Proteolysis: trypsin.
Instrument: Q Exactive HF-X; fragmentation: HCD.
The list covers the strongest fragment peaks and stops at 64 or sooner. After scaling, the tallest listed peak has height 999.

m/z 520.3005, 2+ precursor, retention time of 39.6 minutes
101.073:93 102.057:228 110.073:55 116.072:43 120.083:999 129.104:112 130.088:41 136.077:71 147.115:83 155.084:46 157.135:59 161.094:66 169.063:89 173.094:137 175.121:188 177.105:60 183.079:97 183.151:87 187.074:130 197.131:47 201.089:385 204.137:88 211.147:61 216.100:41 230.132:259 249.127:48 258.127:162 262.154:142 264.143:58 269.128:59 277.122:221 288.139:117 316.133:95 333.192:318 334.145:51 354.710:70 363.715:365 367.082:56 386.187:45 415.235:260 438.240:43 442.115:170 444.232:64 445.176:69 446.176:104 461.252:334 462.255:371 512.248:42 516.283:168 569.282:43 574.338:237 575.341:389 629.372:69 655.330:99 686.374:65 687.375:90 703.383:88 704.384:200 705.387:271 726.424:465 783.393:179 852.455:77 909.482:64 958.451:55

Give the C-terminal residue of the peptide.
Lysine, symbol K.

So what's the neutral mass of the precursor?
A neutral mass of 1038.586 Da follows from (m/z − 1.00728) × 2.

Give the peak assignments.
{"147.115": "y(1)+ +K", "204.137": "y(2)+ +G", "415.235": "y(4)+ +PN", "516.283": "y(5)+ +T", "629.372": "y(6)+ +L", "726.424": "y(7)+ +P", "363.715": "y(7)++", "201.089": "b(2)+ +EA", "129.104": "y(1)-H2O+", "130.088": "y(1)-NH3+", "354.710": "y(7)-H2O++", "183.079": "b(2)-H2O+", "102.057": "a(1)+", "173.094": "a(2)+", "269.128": "internal-PNG"}

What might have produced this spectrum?
EALPLTPNGK (0.99)

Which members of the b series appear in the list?
b2.

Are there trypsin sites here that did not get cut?
Count: 0.